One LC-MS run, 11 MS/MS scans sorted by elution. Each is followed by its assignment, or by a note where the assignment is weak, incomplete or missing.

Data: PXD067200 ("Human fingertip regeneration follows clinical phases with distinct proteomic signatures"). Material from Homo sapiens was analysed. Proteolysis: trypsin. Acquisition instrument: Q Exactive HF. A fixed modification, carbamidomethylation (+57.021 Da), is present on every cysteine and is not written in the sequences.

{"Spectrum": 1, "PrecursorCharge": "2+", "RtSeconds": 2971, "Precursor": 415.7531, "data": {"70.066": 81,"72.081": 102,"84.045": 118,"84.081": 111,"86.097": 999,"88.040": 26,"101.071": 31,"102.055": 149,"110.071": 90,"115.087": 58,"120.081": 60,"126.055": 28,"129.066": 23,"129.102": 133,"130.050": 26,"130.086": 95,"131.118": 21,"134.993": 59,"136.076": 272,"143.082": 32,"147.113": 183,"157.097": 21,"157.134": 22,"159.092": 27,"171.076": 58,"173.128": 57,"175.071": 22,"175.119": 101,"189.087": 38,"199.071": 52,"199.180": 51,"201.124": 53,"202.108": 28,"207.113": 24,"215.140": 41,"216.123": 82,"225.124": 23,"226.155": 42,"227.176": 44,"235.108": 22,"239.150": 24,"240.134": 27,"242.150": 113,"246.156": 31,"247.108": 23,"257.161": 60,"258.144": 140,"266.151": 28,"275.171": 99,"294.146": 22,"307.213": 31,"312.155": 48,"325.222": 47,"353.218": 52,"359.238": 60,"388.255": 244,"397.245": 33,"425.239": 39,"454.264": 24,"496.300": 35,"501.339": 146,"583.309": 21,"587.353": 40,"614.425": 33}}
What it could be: {"ESLLLQK": 0.99}
Mods: none
Bonds covered: 5 of 6
Precursor neutral mass: 829.492 Da
Order taken from the database: E1-S2
Fragment assignments: 147.113 is y(1) | 275.171 is y(2) | 388.255 is y(3) | 501.339 is y(4) | 614.425 is y(5) | 129.102 is y(1)-H2O | 130.086 is y(1)-NH3 | 257.161 is y(2)-H2O | 258.144 is y(2)-NH3 | 199.071 is b(2)-H2O | 312.155 is b(3)-H2O | 425.239 is b(4)-H2O | 102.055 is a(1) | 189.087 is a(2) | 173.128 is internal SL-CO | 199.180 is internal LL-CO | 201.124 is internal SL | 227.176 is internal LL | 242.150 is internal LQ | 84.045 is Imm-E-H2O | 84.081 is Imm-K-NH3 | 86.097 is Imm-L/I | 101.071 is Imm-Q

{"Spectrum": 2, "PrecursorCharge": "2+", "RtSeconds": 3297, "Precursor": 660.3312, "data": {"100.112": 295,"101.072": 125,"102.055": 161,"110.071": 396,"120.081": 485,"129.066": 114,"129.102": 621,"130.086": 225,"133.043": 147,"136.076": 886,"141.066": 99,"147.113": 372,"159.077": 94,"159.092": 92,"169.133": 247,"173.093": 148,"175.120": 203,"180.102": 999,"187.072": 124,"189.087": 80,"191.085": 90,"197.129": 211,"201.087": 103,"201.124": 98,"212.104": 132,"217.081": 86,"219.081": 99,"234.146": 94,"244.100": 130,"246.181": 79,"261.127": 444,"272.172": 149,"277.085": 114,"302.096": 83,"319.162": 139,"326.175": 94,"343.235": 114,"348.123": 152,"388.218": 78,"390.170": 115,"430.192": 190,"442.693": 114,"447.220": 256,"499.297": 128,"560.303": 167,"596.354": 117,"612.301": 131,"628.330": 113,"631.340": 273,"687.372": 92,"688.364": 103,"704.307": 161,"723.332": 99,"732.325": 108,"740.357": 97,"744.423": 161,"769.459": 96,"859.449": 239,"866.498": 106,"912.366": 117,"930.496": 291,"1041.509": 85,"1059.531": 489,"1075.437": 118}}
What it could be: {"LM(+15.99)EADIAIQGDK": 0.99}
Mods: oxidation on M2
Bonds covered: 9 of 11
Precursor neutral mass: 1318.648 Da
Order taken from the database: L1-M2, G10-D11
Fragment assignments: 147.113 is y(1) | 319.162 is y(3) | 447.220 is y(4) | 560.303 is y(5) | 631.340 is y(6) | 744.423 is y(7) | 859.449 is y(8) | 930.496 is y(9) | 1059.531 is y(10) | 261.127 is b(2) | 390.170 is b(3) | 129.102 is y(1)-H2O | 130.086 is y(1)-NH3 | 430.192 is y(4)-NH3 | 197.129 is b(2)-CH4SO | 628.330 is parent-CH4SO++ | 348.123 is internal M(+15.99)EA | 101.072 is Imm-Q | 102.055 is Imm-E

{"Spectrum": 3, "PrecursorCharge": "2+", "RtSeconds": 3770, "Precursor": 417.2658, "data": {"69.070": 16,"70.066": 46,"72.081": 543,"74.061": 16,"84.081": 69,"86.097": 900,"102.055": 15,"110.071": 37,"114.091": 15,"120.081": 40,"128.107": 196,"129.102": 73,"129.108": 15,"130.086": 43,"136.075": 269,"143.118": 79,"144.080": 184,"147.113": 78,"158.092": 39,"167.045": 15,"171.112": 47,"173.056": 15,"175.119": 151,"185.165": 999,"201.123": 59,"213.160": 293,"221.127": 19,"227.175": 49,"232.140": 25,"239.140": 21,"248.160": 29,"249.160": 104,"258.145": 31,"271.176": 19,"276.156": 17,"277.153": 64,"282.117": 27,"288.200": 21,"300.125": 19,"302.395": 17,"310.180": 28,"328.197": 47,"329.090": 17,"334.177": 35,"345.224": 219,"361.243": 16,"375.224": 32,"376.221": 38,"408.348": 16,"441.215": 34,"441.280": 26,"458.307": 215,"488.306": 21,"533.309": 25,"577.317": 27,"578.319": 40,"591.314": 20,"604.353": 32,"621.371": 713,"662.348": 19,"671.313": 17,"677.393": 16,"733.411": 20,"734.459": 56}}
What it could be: {"VIYLGLR": 0.99}
Mods: none
Bonds covered: 6 of 6
Precursor neutral mass: 832.517 Da
Order taken from the database: none
Fragment assignments: 175.119 is y(1) | 288.200 is y(2) | 345.224 is y(3) | 458.307 is y(4) | 621.371 is y(5) | 734.459 is y(6) | 213.160 is b(2) | 376.221 is b(3) | 158.092 is y(1)-NH3 | 271.176 is y(2)-NH3 | 328.197 is y(3)-NH3 | 441.280 is y(4)-NH3 | 185.165 is a(2) | 143.118 is internal LG-CO | 171.112 is internal LG | 249.160 is internal IY-CO | 277.153 is internal IY | 334.177 is internal YLG | 72.081 is Imm-V | 86.097 is Imm-L/I | 136.075 is Imm-Y

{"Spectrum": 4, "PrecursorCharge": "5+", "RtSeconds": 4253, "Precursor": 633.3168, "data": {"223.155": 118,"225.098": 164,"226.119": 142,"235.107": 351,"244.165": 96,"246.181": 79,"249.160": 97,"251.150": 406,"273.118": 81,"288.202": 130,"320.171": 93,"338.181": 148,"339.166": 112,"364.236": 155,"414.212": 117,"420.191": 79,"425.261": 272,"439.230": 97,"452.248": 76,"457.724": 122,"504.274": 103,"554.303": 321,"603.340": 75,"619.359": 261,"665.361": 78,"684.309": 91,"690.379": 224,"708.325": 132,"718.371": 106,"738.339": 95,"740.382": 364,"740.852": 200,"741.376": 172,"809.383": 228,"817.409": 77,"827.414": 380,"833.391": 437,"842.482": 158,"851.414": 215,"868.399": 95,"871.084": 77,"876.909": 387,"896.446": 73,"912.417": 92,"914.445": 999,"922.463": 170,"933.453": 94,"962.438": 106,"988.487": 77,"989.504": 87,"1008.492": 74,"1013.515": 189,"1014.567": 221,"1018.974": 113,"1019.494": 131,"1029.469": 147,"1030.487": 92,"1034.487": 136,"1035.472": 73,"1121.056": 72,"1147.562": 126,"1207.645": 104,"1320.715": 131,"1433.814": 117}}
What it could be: {"LTLSHPSDAPQIQEM(+15.99)KEDLVSSWEHIR": 0.90}
Mods: oxidation on M15
Bonds covered: 12 of 26
Precursor neutral mass: 3161.548 Da
Order taken from the database: L1-H5, P6-D8, P10-Q11, I12-D18, I26-R27
Fragment assignments: 288.202 is y(2) | 425.261 is y(3) | 554.303 is y(4) | 740.382 is y(5) | 827.414 is y(6) | 414.212 is y(6)++ | 914.445 is y(7) | 457.724 is y(7)++ | 1013.515 is y(8) | 1008.492 is y(16)++ | 1121.056 is y(18)++ | 871.084 is y(22)+++ | 851.414 is b(8) | 922.463 is b(9) | 1147.562 is b(11) | 1018.974 is b(18)++ | 741.376 is y(12)-NH3++ | 320.171 is internal LSH-H2O | 338.181 is internal LSH | 439.230 is internal TLSH

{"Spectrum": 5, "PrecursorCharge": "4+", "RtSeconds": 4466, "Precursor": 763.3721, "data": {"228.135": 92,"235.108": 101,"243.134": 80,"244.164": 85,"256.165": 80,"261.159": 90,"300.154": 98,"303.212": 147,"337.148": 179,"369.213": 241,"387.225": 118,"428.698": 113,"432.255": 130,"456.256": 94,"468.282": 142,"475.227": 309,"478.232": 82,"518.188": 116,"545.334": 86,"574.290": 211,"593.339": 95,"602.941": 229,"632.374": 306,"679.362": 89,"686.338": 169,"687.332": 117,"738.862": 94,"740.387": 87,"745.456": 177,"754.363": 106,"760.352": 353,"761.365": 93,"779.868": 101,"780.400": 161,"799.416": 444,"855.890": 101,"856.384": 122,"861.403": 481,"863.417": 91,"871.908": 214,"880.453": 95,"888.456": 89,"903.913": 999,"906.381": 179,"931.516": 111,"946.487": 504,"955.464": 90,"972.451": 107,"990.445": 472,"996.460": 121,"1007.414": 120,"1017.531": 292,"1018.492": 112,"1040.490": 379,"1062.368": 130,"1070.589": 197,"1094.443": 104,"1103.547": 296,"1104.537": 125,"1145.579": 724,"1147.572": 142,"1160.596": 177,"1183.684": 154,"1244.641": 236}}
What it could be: {"KEELGELFAQVPSM(+15.99)GEEGGDADLSIEKR": 0.99}
Mods: oxidation on M14
Bonds covered: 14 of 27
Precursor neutral mass: 3049.459 Da
Order taken from the database: K1-E6, P12-E17, G19-D20, A21-D22, K27-R28
Fragment assignments: 303.212 is y(2) | 432.255 is y(3) | 545.334 is y(4) | 632.374 is y(5) | 745.456 is y(6) | 931.516 is y(8) | 1103.547 is y(10) | 1160.596 is y(11) | 903.913 is y(17)++ | 602.941 is y(17)+++ | 686.338 is b(6) | 799.416 is b(7) | 946.487 is b(8) | 1017.531 is b(9) | 1145.579 is b(10) | 1244.641 is b(11) | 871.908 is y(17)-CH4SO++ | 779.868 is b(14)-NH3++ | 228.135 is internal QV | 243.134 is internal EL | 261.159 is internal LF | 300.154 is internal ELG | 518.188 is internal PSM(+15.99)GE

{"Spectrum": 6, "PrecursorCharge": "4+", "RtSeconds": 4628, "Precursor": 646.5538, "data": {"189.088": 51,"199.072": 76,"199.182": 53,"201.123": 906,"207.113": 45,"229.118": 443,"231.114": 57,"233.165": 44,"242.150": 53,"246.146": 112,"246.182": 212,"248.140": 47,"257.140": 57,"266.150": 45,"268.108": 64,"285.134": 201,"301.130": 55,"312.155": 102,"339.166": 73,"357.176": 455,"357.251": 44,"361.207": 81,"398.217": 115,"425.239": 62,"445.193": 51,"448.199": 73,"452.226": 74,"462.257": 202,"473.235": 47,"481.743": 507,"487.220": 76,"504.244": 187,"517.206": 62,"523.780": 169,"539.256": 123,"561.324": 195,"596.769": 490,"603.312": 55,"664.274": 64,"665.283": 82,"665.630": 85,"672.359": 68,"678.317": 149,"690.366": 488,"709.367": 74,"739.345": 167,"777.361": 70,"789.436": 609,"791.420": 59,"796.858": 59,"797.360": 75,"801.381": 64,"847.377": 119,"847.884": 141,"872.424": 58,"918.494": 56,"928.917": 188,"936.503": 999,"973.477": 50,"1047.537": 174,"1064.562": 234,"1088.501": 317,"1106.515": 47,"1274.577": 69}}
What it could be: {"ESILFHYTDWVDDQRPENYR": 0.90}
Mods: none
Bonds covered: 9 of 19
Precursor neutral mass: 2582.186 Da
Order taken from the database: E1-H6, W10-V11, Q14-R15, P16-E17, N18-R20
Fragment assignments: 452.226 is y(3) | 678.317 is y(5) | 481.743 is y(7)++ | 539.256 is y(8)++ | 596.769 is y(9)++ | 739.345 is y(11)++ | 796.858 is y(12)++ | 847.377 is y(13)++ | 928.917 is y(14)++ | 1106.515 is b(9) | 473.235 is y(7)-NH3++ | 199.072 is b(2)-H2O | 312.155 is b(3)-H2O | 425.239 is b(4)-H2O | 709.367 is b(6)-H2O | 872.424 is b(7)-H2O | 973.477 is b(8)-H2O | 1088.501 is b(9)-H2O | 1274.577 is b(10)-H2O | 189.088 is a(2) | 398.217 is internal LFH | 448.199 is internal FHY | 517.206 is internal HYTD | 797.360 is y(12)++ 13C | 847.884 is y(13)++ 13C
Probable co-eluting peptide: DLQFVEVTDVK, 2+, precursor 646.84. Ions: 229.118 is b(2) | 246.182 is y(2) | 357.176 is b(3) | 361.207 is y(3) | 462.257 is y(4) | 504.244 is b(4) | 561.324 is y(5) | 603.312 is b(5) | 690.366 is y(6) | 789.436 is y(7) | 936.503 is y(8) | 1064.562 is y(9)

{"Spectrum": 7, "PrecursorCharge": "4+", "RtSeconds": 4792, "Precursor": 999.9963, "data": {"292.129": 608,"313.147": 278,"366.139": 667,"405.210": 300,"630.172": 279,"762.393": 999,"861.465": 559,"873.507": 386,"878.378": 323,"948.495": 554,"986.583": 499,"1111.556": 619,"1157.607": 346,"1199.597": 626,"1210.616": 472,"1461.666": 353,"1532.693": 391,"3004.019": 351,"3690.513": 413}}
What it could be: no confident match
Precursor neutral mass: 3995.956 Da

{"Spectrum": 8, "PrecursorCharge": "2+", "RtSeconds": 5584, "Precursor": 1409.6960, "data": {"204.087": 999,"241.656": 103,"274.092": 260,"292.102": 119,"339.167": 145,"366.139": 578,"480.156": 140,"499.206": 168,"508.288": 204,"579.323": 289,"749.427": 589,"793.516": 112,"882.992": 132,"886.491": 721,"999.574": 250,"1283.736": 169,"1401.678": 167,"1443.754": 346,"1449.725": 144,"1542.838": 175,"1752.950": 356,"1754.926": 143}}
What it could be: {"QAGVCFGDSGSPLVCNGLIHGIASFVR": 0.90}
Mods: only the fixed ones
Bonds covered: 9 of 26
Precursor neutral mass: 2817.377 Da
Order taken from the database: Q1-S11, P12-L13, N16-L18, G21-I22, S24-R27
Fragment assignments: 508.288 is y(4) | 579.323 is y(5) | 749.427 is y(7) | 886.491 is y(8) | 999.574 is y(9) | 1283.736 is y(12) | 1443.754 is y(13) | 1542.838 is y(14) | 1752.950 is y(16) | 339.167 is b(4)-NH3 | 499.206 is b(5)-NH3 | 480.156 is internal CFGD

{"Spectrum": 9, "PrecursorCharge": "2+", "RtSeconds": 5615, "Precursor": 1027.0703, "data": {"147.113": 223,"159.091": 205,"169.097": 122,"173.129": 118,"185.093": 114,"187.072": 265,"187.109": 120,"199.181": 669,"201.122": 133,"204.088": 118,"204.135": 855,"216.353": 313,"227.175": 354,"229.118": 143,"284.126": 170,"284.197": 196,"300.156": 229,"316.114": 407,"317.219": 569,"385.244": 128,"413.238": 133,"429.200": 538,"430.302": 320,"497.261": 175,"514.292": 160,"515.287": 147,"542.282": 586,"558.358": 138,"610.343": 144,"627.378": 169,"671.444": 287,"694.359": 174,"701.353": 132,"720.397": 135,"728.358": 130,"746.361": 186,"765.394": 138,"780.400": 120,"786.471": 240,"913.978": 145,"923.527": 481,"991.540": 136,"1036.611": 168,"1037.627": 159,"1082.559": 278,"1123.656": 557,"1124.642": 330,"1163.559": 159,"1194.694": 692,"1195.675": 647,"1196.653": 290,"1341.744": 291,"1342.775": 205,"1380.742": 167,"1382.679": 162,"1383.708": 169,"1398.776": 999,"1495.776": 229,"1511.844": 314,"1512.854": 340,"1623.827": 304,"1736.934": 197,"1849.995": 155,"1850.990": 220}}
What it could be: {"ILGEELGFASLHDLQLLGK": 0.99}
Mods: none
Bonds covered: 17 of 18
Precursor neutral mass: 2052.126 Da
Order taken from the database: none
Fragment assignments: 147.113 is y(1) | 204.135 is y(2) | 317.219 is y(3) | 430.302 is y(4) | 558.358 is y(5) | 671.444 is y(6) | 786.471 is y(7) | 923.527 is y(8) | 1036.611 is y(9) | 1123.656 is y(10) | 1194.694 is y(11) | 1341.744 is y(12) | 1398.776 is y(13) | 1511.844 is y(14) | 913.978 is y(17)++ | 227.175 is b(2) | 284.197 is b(3) | 413.238 is b(4) | 542.282 is b(5) | 1382.679 is b(13) | 1495.776 is b(14) | 1623.827 is b(15) | 1736.934 is b(16) | 1849.995 is b(17) | 187.109 is y(2)-NH3 | 1380.742 is y(13)-H2O | 199.181 is a(2) | 385.244 is a(4) | 173.129 is internal SL-CO | 187.072 is internal GE | 201.122 is internal SL | 229.118 is internal DL | 300.156 is internal LGE | 316.114 is internal GEE | 429.200 is internal LGEE | 1512.854 is y(14) 13C | 1850.990 is b(17) 13C

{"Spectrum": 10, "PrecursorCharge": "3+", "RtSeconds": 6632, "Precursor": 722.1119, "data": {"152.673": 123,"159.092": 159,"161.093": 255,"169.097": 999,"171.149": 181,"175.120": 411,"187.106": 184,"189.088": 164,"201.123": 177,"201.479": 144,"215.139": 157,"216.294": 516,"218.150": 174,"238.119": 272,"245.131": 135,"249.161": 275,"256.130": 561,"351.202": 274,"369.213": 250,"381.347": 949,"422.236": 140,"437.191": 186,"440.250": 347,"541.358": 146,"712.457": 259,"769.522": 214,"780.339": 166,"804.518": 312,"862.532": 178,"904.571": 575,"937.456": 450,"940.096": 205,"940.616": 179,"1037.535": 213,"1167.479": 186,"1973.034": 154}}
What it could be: {"STPASLALPFVLILTVPLRR": 0.90}
Mods: none
Bonds covered: 7 of 19
Precursor neutral mass: 2163.314 Da
Order taken from the database: S1-T2, S5-L6, A7-L8, P9-V16, P17-R19
Fragment assignments: 175.120 is y(1) | 541.358 is y(4) | 712.457 is y(12)++ | 804.518 is y(14)++ | 904.571 is y(16)++ | 940.096 is y(17)++ | 189.088 is b(2) | 161.093 is a(2) | 238.119 is internal PAS-H2O | 256.130 is internal PAS | 369.213 is internal PASL | 440.250 is internal PASLA

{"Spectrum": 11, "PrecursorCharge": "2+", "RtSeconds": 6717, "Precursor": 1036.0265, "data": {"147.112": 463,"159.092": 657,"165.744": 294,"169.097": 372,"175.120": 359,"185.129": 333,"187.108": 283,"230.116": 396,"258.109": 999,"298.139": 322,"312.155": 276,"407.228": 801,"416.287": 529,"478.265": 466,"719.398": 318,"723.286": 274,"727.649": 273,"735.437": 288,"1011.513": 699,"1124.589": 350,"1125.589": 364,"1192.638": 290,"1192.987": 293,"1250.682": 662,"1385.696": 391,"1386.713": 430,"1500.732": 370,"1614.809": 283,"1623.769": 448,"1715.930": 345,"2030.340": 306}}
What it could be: {"ADAVTLDGGFIYEAGLAPYK": 0.90}
Mods: none
Bonds covered: 8 of 19
Precursor neutral mass: 2070.038 Da
Order taken from the database: A1-A3, V4-L6, G8-F10, Y12-L16, P18-Y19
Fragment assignments: 147.112 is y(1) | 407.228 is y(3) | 478.265 is y(4) | 1011.513 is y(9) | 1124.589 is y(10) | 1385.696 is y(13) | 1500.732 is y(14) | 258.109 is b(3) | 230.116 is a(3) | 169.097 is internal AP | 185.129 is internal LA | 1125.589 is y(10) 13C